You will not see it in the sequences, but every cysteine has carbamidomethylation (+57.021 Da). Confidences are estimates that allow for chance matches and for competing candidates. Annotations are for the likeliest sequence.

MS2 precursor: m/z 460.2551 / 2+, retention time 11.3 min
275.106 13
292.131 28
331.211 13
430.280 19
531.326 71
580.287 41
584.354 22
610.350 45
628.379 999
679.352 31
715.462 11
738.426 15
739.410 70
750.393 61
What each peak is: b2-NH3+ at 275.106, b2+ at 292.131, y3+ at 331.211, y4+ at 430.280, y5+ at 531.326, y6+ at 628.379, y7-H2O+ at 738.426, y7-NH3+ at 739.410
Top candidate: YQPTVGVR
ID confidence: confident
Lower-ranked matches: none
Formula: C41H66N12O12; Mass error: +3.6 ppm; Explained intensity: 85%; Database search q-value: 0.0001

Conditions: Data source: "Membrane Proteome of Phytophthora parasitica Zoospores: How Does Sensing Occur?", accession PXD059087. Sample organism: Phytophthora nicotianae. Sample details: material: zoospore flagella membrane fraction; time: zoospore stage; medium: V8 liquid medium, then 2% water agar for 7 days, zoospores released in water; extract: membrane-enriched (Mem-PER), SDS-PAGE gel band in-gel tryptic digest. Enzymatic digestion was performed using trypsin. Instrument | timsTOF Pro.